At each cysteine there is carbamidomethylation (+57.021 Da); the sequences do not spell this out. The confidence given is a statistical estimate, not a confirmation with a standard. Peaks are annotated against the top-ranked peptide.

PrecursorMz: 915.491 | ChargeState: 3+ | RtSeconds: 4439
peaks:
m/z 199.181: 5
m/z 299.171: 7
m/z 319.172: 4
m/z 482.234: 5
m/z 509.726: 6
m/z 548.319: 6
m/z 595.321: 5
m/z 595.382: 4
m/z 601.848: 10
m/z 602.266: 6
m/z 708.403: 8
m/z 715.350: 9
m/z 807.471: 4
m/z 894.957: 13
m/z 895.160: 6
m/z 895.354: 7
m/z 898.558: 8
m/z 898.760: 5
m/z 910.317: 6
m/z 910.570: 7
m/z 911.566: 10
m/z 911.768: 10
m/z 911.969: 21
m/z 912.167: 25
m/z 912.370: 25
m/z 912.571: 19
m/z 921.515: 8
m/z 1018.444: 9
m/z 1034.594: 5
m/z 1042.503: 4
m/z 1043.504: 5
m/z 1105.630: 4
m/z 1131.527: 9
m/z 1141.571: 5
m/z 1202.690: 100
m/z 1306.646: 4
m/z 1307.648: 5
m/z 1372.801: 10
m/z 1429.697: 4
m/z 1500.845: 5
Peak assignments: 319.17 = y3, 482.23 = y4, 595.32 = y5, 708.40 = y6, 807.47 = y7, 921.52 = y8, 1034.59 = y9, 1105.63 = y10, 1202.69 = y11, 601.85 = y11++, 1372.80 = y13, 1500.85 = y14, 1018.44 = b8, 1131.53 = b9, 1429.70 = b12, 199.18 = a2, 299.17 = internal LQG
Interpretation: ILCQNTQCLLQGLPALNVLLYGSR, 99%
Modifications: only the fixed ones | Molecular formula: C120H202N34O35S2 | Calculated monoisotopic mass: 2743.4513 Da | Intensity explained: 48% | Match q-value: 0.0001 | Protein: Slr0930 protein (slr0930, Q55502) | Organism: Synechocystis sp. | Precursor neutral mass: 2743.451 Da

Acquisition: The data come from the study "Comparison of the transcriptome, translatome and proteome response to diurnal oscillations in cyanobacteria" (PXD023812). Sample: Synechocystis sp. PCC 6803 substr. GT-I. Conditions of this sample: strain: PCC 6803 substrain GT-I; material: cells; medium: BG-11; setting: turbidostat photobioreactor, artificial day-night light regime, 7% CO2. Proteins were subjected to digestion with trypsin. Instrument: Q Exactive HF; fragmentation: HCD.